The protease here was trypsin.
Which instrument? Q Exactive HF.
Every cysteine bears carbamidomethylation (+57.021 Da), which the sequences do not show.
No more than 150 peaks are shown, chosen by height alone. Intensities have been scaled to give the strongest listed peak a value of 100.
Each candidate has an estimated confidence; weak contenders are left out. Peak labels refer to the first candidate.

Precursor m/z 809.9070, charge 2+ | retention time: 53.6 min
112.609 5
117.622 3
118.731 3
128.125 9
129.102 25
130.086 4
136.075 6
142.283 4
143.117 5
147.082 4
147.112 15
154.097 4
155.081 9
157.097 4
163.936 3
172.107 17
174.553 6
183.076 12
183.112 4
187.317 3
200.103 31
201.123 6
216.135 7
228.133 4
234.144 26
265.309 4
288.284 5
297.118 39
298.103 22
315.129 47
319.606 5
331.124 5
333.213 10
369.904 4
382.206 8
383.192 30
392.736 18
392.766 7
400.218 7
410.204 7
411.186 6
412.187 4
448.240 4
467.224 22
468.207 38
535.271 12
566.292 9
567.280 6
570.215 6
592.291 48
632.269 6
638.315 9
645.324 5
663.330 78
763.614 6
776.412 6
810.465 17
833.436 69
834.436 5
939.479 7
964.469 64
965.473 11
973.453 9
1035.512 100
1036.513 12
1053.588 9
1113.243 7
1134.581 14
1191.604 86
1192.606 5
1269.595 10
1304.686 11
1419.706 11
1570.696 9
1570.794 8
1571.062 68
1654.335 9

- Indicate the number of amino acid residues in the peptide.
  Its length is 17 residues.

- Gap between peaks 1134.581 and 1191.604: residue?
  The residue mass of glycine (G) is 57.021, which matches the gap of 57.023.

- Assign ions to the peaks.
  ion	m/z
y(1)-18	129.102
y(1)-17	130.086
y(1)	147.112
int(GV)	157.097
a(2)	172.107
b(2)-17	183.076
b(2)	200.103
y(2)-18	216.135
int(GVA)	228.133
y(2)	234.144
b(3)-18	297.118
b(3)-17	298.103
b(3)	315.129
int(AGSD)	331.124
y(3)	333.213
b(4)-18	410.204
b(4)-17	411.186
b(4)-17+i	412.187
y(4)	448.240
b(5)-18	467.224
b(5)-17	468.207
y(5)	535.271
b(6)-18	566.292
b(6)-17	567.280
y(6)	592.291
b(7)-17	638.315
y(7)-18	645.324
y(7)	663.330
y(8)	776.412
y(9)	833.436
y(9)+i	834.436
y(10)	964.469
y(10)+i	965.473
y(11)	1035.512
y(11)+i	1036.513
y(12)	1134.581
y(13)	1191.604
y(13)+i	1192.606
y(14)	1304.686
y(15)	1419.706

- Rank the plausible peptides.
  QADIGVAMGIAGSDVSK, 99%